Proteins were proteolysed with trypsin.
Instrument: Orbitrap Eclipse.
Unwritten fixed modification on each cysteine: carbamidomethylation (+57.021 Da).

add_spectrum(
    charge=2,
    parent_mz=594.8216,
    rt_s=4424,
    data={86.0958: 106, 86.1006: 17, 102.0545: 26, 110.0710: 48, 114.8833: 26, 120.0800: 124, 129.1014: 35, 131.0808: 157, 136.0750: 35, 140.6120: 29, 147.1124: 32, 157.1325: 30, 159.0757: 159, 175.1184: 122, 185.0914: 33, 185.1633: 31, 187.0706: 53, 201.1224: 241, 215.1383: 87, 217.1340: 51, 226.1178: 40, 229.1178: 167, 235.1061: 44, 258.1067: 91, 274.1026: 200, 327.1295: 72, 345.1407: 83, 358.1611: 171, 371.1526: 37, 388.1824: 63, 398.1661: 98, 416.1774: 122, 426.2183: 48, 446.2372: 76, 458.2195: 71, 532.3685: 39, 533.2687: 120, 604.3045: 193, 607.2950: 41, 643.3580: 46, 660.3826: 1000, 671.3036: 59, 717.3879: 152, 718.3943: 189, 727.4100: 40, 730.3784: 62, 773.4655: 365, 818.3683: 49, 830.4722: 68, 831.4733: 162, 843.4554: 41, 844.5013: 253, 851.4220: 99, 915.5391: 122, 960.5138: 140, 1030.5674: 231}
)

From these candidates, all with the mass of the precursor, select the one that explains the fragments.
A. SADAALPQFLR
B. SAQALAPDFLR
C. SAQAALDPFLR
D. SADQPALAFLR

A. b and y ions matched in the spectrum: 10 for A, 5 for B, 4 for C and 5 for D.

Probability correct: 0.99
Assigned peaks: {"imm L/I": 86.0958, "imm F": 120.0800, "a2": 131.0808, "b2": 159.0757, "y1": 175.1184, "int. AD": 187.0706, "int. PQ": 226.1178, "int. ADA": 258.1067, "b3": 274.1026, "b4-H2O": 327.1295, "b4": 345.1407, "a5": 388.1824, "b5-H2O": 398.1661, "b5": 416.1774, "y5-NH3": 643.3580, "y5": 660.3826, "y6": 773.4655, "y7": 844.5013, "y8": 915.5391, "y9": 1030.5674}